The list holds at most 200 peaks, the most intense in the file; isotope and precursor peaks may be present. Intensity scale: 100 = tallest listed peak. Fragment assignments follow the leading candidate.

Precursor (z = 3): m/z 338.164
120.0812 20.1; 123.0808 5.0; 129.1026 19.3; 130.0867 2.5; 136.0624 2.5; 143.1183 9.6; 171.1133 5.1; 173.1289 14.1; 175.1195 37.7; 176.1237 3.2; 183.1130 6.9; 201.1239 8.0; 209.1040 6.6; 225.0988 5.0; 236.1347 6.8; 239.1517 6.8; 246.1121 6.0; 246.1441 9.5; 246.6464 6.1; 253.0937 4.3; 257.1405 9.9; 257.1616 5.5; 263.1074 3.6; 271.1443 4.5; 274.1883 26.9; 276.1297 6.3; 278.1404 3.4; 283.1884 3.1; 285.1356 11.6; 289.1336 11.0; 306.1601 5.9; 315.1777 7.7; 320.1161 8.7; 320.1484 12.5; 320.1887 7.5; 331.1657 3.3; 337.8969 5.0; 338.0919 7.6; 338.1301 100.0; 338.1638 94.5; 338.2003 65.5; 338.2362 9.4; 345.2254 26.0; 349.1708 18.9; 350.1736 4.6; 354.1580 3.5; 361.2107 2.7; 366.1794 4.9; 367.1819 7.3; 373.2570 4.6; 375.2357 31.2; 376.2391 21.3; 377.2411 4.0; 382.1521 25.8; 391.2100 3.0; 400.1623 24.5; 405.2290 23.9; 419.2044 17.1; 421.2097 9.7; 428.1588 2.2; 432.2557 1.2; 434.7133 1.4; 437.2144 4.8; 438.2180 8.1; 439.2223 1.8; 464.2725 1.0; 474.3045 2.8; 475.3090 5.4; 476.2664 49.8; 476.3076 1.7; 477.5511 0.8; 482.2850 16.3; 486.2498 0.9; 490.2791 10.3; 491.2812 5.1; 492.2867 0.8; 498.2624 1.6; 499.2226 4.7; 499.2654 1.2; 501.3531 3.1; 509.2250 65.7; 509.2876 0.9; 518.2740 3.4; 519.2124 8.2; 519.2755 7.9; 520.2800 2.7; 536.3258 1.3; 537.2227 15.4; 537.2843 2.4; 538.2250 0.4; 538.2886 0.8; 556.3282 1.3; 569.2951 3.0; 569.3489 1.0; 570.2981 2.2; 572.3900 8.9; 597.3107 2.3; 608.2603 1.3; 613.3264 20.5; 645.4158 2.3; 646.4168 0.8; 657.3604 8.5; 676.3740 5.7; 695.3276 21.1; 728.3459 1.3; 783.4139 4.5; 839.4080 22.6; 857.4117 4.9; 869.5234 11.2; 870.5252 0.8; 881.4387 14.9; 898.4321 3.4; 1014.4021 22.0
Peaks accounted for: 306.1601 -> y2 | 405.2290 -> y3 | 476.2664 -> y4 | 613.3264 -> y5 | 728.3459 -> y6 | 438.2180 -> y7++ | 285.1356 -> b2 | 400.1623 -> b3 | 537.2227 -> b4 | 608.2603 -> b5 | 289.1336 -> y2-NH3 | 857.4117 -> y7-H2O | 382.1521 -> b3-H2O | 519.2124 -> b4-H2O | 257.1405 -> a2 | 509.2250 -> a4 | 338.1638 -> prec+++ | 464.2725 -> int(HAVR) | 120.0812 -> imm F | 538.2250 -> b4 M+1
Best candidate: HFDHAVRM
Estimated confidence: 99%
Matched intensity: 33% | Cleavages seen: 6 of 7 | Protein's organism: Homo sapiens | Precursor neutral mass: 1011.470 Da | Stretches of unproven order: R7-M8
Further peaks fit a co-eluting peptide: EVHAVVTVR/3 at m/z 337.20, with 175.1195 -> y1 | 274.1883 -> y2 | 366.1794 -> b3 | 375.2357 -> y3 | 437.2144 -> b4 | 474.3045 -> y4

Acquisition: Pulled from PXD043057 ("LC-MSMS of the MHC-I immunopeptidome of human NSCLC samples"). The sample was obtained from Homo sapiens. Experimental condition: material: lung tumor tissue; clinical group: non-small cell lung carcinoma; extract: MHC class I immunoprecipitation (W6/32), eluted peptides. No protease was added before measurement. Spectrometer: orbitrap.